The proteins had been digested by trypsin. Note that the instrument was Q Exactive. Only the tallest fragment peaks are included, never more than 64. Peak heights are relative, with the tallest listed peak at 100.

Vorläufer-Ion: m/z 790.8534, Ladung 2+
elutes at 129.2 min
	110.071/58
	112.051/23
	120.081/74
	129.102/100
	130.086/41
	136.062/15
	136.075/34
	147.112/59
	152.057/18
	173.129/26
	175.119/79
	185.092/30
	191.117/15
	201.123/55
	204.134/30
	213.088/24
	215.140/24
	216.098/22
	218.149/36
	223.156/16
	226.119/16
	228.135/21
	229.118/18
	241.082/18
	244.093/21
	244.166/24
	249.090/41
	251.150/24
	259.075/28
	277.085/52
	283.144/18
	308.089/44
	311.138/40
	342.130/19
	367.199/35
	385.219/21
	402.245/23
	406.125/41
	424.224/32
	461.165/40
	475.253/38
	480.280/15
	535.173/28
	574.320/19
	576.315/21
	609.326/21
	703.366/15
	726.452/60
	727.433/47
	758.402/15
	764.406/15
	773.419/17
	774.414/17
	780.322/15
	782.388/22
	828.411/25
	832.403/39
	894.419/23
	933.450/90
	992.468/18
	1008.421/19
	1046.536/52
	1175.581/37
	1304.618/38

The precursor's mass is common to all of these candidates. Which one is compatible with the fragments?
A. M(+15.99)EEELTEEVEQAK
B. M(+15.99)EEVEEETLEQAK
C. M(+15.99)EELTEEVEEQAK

Choice A, M(+15.99)EEELTEEVEQAK. Counting the matched b and y ions gives 13 for A, 7 for B and 9 for C.

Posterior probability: 99%
Interpreted peaks: 129.102 is y1-H2O, 933.450 is y8, 147.112 is y1, 201.123 is y2-NH3, 1046.536 is y9, 277.085 is b2, 249.090 is a2, 406.125 is b3, 130.086 is y1-NH3, 832.403 is y7, 475.253 is y4, 1304.618 is y11, 1175.581 is y10, 218.149 is y2, 259.075 is b2-H2O, 535.173 is b4, 213.088 is b2-CH4SO, 574.320 is y5, 342.130 is b3-CH4SO, 703.366 is y6